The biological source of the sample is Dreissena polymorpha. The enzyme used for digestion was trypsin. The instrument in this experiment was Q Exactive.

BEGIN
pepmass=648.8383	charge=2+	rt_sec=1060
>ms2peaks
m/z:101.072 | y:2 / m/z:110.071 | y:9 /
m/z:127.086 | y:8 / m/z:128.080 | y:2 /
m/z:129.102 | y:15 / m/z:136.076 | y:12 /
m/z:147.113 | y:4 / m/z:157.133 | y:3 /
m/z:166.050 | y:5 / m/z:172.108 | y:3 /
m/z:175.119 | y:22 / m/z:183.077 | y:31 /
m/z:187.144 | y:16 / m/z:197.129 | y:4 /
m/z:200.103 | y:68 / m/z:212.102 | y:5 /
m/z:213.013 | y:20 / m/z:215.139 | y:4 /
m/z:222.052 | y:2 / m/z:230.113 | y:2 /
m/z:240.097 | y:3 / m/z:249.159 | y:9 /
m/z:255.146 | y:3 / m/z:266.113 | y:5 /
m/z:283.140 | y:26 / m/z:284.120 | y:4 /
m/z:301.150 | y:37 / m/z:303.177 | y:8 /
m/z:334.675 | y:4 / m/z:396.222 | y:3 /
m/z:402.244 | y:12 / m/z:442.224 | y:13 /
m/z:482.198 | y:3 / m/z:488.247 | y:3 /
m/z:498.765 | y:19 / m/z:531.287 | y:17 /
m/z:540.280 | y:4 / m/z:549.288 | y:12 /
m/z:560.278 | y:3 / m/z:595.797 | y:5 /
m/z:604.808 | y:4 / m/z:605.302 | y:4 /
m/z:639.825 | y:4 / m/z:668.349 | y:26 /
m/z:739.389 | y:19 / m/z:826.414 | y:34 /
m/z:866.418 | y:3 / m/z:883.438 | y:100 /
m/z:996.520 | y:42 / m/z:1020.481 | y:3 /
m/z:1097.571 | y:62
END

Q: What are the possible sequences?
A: AQTLGSAHEVQR - 0.99

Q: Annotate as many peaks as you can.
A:
883.44,y8+
200.10,b2+
1097.57,y10+
996.52,y9+
301.15,b3+
826.41,y7+
183.08,b2-NH3+
668.35,y5+
283.14,b3-H2O+
175.12,y1+
498.77,y9++
739.39,y6+
531.29,y4+
187.14,internal TL-CO
442.22,y8++
549.29,y10++
402.24,y3+
110.07,imm. H
303.18,y2+
212.10,internal QT-H2O
604.81,y11-NH3++
639.83,precursor-H2O++
284.12,b3-NH3+
540.28,b6-H2O+
197.13,internal TL-H2O
215.14,internal TL
866.42,y8-NH3+
396.22,b4-H2O+
172.11,a2+
230.11,internal QT
101.07,imm. Q

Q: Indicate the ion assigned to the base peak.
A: The annotation at m/z 883.438 is y8+, which stands for the last 8 residues (GSAHEVQR), charge 1+.

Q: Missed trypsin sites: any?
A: No missed cleavages.

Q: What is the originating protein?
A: SH3 domain-containing protein (DPMN_194384, A0A9D3XYY4), residues 781 to 792 (not unique: other genes encoding it, 1).